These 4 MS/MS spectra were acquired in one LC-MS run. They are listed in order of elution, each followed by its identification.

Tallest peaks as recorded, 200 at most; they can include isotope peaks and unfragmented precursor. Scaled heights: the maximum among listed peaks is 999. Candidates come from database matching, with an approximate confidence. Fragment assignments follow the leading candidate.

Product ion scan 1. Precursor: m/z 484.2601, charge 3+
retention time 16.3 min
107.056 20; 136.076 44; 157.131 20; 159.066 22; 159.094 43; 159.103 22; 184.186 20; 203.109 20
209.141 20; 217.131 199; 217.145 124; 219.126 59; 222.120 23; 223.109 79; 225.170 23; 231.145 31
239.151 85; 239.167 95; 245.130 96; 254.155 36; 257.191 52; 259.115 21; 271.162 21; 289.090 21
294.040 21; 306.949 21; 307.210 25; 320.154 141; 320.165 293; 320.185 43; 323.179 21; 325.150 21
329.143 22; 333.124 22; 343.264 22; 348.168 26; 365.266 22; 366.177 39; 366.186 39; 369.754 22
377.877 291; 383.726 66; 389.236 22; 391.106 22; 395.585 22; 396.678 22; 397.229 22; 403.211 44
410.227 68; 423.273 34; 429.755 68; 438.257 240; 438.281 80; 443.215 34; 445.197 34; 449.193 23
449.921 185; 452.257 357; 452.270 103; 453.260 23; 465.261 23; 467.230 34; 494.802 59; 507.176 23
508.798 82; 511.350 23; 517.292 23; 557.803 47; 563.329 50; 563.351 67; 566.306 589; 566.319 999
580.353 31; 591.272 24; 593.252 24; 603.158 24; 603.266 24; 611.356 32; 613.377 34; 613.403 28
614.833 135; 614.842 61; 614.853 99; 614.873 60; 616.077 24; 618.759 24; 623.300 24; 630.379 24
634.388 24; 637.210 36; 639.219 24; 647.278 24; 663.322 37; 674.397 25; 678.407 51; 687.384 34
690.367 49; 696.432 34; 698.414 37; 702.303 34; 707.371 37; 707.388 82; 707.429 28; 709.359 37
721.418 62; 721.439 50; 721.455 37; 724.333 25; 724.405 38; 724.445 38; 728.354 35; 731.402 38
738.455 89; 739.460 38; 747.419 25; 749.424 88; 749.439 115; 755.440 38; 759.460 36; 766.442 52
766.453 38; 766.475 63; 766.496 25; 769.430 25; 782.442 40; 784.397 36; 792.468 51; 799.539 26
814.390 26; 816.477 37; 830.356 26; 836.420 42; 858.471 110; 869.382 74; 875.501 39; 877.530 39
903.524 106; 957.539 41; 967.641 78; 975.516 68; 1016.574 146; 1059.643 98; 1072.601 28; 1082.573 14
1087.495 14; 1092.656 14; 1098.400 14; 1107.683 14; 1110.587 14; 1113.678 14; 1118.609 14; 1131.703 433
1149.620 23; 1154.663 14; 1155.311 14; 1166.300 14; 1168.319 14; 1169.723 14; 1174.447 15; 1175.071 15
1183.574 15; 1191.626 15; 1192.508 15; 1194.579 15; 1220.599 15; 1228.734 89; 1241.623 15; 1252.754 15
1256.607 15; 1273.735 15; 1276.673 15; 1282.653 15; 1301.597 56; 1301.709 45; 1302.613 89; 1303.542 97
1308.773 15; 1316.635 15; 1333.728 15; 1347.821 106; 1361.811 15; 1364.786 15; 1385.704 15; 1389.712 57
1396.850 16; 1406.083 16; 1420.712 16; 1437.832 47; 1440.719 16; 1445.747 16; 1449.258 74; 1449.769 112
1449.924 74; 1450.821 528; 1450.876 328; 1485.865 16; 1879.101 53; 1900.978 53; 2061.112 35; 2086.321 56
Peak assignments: [(223.11, "y2"), (320.17, "y3"), (254.16, "b2"), (580.35, "b5"), (766.44, "b6"), (383.73, "b6²⁺"), (903.52, "b7"), (452.26, "b7²⁺"), (1016.57, "b8"), (508.80, "b8²⁺"), (566.31, "b9²⁺"), (614.84, "b10²⁺"), (1276.67, "y11-H2O"), (563.35, "b5-NH3"), (749.42, "b6-NH3"), (557.80, "b9-NH3²⁺"), (738.46, "a6"), (875.50, "a7"), (366.18, "int HID"), (159.09, "imm(W)"), (739.46, "a6 M+1")]
Peptide: RPRVAWHIDPFG (firm)
Theoretical neutral mass: 1449.7630 Da
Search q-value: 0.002
Organism: Homo sapiens

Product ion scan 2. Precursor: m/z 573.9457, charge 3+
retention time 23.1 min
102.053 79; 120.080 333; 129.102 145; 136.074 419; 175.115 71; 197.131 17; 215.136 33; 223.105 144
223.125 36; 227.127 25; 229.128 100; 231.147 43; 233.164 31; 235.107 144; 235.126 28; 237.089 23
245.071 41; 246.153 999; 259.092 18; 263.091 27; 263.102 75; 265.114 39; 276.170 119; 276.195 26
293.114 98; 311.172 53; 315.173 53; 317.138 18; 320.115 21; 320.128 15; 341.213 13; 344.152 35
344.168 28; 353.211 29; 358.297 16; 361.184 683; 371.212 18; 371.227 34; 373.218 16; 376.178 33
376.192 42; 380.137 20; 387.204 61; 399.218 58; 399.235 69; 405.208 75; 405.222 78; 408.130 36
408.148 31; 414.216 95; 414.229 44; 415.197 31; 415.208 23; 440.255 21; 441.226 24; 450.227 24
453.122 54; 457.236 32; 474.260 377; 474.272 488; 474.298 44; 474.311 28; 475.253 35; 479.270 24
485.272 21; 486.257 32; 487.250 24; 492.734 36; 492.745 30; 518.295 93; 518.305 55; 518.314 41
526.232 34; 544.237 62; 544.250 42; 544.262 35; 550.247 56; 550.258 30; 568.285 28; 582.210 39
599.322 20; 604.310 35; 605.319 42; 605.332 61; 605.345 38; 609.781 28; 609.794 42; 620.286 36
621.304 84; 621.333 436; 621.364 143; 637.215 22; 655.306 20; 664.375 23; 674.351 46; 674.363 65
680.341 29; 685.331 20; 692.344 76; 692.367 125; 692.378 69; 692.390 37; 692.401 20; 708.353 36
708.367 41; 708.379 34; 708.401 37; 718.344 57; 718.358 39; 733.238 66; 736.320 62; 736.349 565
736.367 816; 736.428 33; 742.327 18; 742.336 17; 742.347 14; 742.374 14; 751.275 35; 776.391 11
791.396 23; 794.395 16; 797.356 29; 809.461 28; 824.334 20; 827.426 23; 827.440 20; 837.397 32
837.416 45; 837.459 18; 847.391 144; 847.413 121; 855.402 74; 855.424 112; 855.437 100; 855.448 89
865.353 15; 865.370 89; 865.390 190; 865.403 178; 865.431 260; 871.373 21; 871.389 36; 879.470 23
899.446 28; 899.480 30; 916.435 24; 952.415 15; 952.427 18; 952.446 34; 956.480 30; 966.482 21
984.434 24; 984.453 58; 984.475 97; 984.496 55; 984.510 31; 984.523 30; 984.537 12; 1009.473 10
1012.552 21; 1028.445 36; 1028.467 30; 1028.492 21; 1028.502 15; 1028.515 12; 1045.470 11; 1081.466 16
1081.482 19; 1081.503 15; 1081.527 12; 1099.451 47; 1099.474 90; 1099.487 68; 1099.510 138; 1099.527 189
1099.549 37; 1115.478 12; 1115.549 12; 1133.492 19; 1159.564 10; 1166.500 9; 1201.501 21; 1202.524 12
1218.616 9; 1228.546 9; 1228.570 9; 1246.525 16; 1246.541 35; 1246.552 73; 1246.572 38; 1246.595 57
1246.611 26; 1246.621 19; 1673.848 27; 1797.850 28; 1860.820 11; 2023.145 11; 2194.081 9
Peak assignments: [(175.12, "y1"), (246.15, "y2"), (361.18, "y3"), (474.27, "y4"), (621.33, "y5"), (311.17, "y5²⁺"), (736.37, "y6"), (865.40, "y7"), (1028.45, "y8"), (1115.48, "y9"), (1202.52, "y10"), (276.17, "b2"), (405.21, "b3"), (518.30, "b4"), (605.33, "b5"), (692.37, "b6"), (855.42, "b7"), (984.48, "b8"), (492.73, "b8²⁺"), (1099.49, "b9"), (550.25, "b9²⁺"), (1246.57, "b10"), (680.34, "b11²⁺"), (229.13, "y2-NH3"), (344.15, "y3-NH3"), (457.24, "y4-NH3"), (604.31, "y5-NH3"), (718.36, "y6-H2O"), (847.39, "y7-H2O"), (387.20, "b3-H2O"), (674.35, "b6-H2O"), (837.42, "b7-H2O"), (966.48, "b8-H2O"), (1081.48, "b9-H2O"), (1228.55, "b10-H2O"), (827.43, "a7"), (956.48, "a8"), (568.29, "precursor-NH3³⁺"), (235.11, "int DF-CO"), (263.10, "int DF"), (265.11, "int YE-CO"), (293.11, "int YE"), (371.23, "int KEL"), (376.19, "int DFL"), (102.05, "imm(E)"), (120.08, "imm(F)"), (136.07, "imm(Y)")]
Peptide: FKELSSYEDFLDAR (firm)
Theoretical neutral mass: 1718.8152 Da
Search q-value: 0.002
Organism: Homo sapiens

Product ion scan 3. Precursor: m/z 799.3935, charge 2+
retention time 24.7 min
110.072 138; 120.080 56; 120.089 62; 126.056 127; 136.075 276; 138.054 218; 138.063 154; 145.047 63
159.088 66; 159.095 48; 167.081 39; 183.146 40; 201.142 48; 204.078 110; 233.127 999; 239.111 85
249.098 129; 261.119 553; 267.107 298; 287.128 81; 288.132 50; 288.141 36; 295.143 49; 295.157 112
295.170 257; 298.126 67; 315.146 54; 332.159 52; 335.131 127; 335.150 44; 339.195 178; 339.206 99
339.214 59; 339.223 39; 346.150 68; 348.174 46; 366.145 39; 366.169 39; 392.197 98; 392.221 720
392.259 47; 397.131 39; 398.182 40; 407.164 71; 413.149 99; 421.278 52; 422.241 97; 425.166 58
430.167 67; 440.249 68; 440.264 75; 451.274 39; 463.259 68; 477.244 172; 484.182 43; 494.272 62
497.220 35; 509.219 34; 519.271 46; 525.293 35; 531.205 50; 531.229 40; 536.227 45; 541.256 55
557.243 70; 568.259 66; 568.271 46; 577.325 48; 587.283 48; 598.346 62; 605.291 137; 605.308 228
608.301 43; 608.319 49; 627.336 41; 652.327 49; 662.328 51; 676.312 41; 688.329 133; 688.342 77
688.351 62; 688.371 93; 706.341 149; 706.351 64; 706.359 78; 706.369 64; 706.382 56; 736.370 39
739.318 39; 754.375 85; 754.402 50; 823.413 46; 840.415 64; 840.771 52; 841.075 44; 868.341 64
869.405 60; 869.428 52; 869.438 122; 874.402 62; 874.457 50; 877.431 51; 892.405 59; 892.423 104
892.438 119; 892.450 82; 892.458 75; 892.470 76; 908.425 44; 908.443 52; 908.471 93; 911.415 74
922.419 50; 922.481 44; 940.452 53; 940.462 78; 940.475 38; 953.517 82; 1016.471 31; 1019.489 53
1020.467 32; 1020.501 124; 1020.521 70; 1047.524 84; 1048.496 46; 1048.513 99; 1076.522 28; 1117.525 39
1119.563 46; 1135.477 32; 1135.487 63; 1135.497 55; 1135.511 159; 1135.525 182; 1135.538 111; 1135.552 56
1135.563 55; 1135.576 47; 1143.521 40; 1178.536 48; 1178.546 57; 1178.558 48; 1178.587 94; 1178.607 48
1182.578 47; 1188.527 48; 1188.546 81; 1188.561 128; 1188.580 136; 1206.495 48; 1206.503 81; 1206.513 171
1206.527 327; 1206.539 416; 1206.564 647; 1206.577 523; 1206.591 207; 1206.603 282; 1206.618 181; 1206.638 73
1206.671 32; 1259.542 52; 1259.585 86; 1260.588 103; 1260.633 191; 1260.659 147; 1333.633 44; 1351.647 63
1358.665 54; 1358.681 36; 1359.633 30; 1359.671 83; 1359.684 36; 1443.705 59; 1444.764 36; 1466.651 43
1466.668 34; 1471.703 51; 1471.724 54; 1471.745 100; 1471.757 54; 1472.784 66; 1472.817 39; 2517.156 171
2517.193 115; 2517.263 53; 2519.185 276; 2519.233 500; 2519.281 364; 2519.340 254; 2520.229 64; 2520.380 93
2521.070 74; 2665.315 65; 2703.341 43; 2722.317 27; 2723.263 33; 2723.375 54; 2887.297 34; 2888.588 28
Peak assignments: [(295.17, "y2"), (392.22, "y3"), (463.26, "y4"), (706.34, "y6"), (892.42, "y7"), (267.11, "b2"), (477.24, "b4"), (605.31, "b5"), (706.35, "b6"), (892.44, "b7"), (1020.50, "b8"), (1135.51, "b9"), (568.26, "b9²⁺"), (1206.56, "b10"), (652.33, "b11²⁺"), (1466.67, "b12"), (688.33, "y6-H2O"), (1443.71, "y12-NH3"), (249.10, "b2-H2O"), (346.15, "b3-H2O"), (587.28, "b5-H2O"), (688.34, "b6-H2O"), (874.40, "b7-H2O"), (1117.53, "b9-H2O"), (1188.55, "b10-H2O"), (239.11, "a2"), (1178.56, "a10"), (332.16, "int APY"), (339.21, "int PLQ"), (440.25, "int PLQT"), (531.23, "int TWQD"), (754.40, "int PLQTWQ"), (110.07, "imm(H)"), (136.08, "imm(Y)"), (159.10, "imm(W)")]
Peptide: HEPLQTWQDAPYI (firm)
Theoretical neutral mass: 1596.7573 Da
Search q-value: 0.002
Organism: Homo sapiens

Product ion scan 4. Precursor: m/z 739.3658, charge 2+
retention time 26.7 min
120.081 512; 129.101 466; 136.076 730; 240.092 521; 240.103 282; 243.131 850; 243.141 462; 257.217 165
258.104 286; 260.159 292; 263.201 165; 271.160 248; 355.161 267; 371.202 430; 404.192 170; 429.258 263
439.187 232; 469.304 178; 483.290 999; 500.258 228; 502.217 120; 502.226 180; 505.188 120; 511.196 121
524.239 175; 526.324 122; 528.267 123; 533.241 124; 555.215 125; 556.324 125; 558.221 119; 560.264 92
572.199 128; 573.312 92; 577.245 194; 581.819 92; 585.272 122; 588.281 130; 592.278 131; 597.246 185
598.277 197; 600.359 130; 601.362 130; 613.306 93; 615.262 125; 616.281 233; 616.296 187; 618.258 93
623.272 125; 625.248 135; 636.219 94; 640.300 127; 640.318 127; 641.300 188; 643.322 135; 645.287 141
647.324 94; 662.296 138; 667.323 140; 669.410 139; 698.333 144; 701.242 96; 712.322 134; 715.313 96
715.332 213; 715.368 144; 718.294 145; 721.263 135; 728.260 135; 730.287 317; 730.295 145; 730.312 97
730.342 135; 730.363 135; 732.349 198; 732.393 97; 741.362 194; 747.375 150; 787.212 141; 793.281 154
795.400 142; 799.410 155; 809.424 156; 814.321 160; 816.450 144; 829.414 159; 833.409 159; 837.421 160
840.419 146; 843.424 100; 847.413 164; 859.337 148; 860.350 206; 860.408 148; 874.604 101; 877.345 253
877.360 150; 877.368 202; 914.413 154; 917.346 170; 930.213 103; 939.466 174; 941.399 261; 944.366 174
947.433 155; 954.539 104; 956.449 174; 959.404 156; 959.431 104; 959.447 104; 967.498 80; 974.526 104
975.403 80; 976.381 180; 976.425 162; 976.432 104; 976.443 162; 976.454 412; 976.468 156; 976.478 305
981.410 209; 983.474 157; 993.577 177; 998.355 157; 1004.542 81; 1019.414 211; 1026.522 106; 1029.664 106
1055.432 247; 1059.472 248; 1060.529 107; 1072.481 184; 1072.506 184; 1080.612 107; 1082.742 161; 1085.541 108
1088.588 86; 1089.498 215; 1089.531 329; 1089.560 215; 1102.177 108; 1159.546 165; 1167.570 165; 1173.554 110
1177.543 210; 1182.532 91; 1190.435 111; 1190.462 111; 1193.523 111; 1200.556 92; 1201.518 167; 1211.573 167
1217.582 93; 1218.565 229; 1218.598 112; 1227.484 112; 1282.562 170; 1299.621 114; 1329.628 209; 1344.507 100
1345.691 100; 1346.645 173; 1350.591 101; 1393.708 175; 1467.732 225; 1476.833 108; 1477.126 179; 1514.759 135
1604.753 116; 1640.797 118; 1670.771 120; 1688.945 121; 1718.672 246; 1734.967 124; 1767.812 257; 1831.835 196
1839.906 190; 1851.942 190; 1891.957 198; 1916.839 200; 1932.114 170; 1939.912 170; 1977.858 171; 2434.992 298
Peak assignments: [(260.16, "y2"), (601.36, "y5"), (976.48, "y8"), (502.23, "b4"), (616.28, "b5"), (730.30, "b6"), (877.37, "b7"), (439.19, "b7²⁺"), (976.44, "b8"), (1089.53, "b9"), (1218.57, "b10"), (1346.65, "b11"), (243.13, "y2-NH3"), (371.20, "y3-H2O"), (959.45, "y8-NH3"), (1345.69, "y11-NH3"), (355.16, "b3-H2O"), (859.34, "b7-H2O"), (860.35, "b7-NH3"), (959.40, "b8-NH3"), (1072.51, "b9-NH3"), (1200.56, "b10-H2O"), (1201.52, "b10-NH3"), (1329.63, "b11-NH3"), (730.36, "precursor-H2O²⁺"), (120.08, "imm(F)")]
Peptide: DEKENNFVLEQL (firm)
Theoretical neutral mass: 1476.7096 Da
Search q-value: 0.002
Organism: Homo sapiens

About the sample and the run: Species of origin: Homo sapiens. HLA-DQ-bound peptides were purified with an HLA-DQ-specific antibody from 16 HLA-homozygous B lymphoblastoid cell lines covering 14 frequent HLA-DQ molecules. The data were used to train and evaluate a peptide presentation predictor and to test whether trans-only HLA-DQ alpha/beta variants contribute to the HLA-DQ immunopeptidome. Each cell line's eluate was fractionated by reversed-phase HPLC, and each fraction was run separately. Sample conditions: run type: fraction series; strain: IHW09004; material: HLA-homozygous B lymphoblastoid cells; medium: RPMI with 15% fetal bovine serum and sodium pyruvate; extract: HLA-DQ-bound peptides (SPVL3 antibody affinity eluate); fraction: RP-HPLC fraction 23. The spectra come from peptides that were not subjected to protease digestion. Source instrument: TripleTOF 5600.